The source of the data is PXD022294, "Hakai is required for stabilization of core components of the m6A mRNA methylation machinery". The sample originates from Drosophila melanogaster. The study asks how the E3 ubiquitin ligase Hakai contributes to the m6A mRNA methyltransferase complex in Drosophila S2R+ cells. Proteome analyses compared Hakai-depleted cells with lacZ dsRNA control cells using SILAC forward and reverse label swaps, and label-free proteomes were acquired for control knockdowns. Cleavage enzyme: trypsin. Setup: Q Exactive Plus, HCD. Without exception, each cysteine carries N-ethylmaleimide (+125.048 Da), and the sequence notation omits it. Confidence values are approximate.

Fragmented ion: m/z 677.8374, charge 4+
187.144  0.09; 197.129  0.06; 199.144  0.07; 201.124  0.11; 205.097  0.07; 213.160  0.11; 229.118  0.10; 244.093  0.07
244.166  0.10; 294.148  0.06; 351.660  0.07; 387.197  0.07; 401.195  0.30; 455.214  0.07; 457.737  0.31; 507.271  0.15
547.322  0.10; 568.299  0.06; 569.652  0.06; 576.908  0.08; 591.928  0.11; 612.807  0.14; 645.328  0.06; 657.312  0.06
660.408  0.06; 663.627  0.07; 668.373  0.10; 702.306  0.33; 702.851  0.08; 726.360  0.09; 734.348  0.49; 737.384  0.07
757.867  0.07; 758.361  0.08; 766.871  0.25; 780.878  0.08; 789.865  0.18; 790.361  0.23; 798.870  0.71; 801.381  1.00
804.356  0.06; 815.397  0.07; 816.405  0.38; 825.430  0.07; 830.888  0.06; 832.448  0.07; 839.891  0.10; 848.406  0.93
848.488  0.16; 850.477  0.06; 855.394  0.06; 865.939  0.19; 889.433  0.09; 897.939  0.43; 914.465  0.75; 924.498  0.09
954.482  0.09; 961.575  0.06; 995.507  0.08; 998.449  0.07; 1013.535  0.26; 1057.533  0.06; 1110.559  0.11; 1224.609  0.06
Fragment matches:
mz,ion
801.38,b7
848.41,y14 2+
914.47,b8
798.87,y13 2+
734.35,y12 2+
897.94,y15 2+
816.41,y14-CH4SO 2+
457.74,b8 2+
401.20,b7 2+
1013.54,b9
766.87,y13-CH4SO 2+
790.36,y13-NH3 2+
865.94,y15-CH4SO 2+
789.87,y13-H2O 2+
507.27,b9 2+
612.81,y10 2+
213.16,internal VL
201.12,internal EV-CO
1110.56,y9
839.89,y14-NH3 2+
229.12,internal EV
924.50,y7
726.36,y5
889.43,y15-NH3 2+
954.48,y16 2+
199.14,internal VV
737.38,b7-CH4SO
455.21,internal PEEV
825.43,y6
244.09,internal EN
351.66,b6 2+
294.15,y2
568.30,internal PEEVL
1224.61,y10
Candidates, best first:
- M[Oxidation]AKPEEVLVVENENGEVVREFM[Oxidation]K, probability 99%
Modified residues: oxidation on M1 and oxidation on M22
Elemental formula: C116H190N30O40S2
Error: +0.3 ppm
Intensity explained: 76%
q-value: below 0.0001
Protein match: Exportin-1 (emb, Q9TVM2)
Position in protein: 416-438
Taxon: Drosophila melanogaster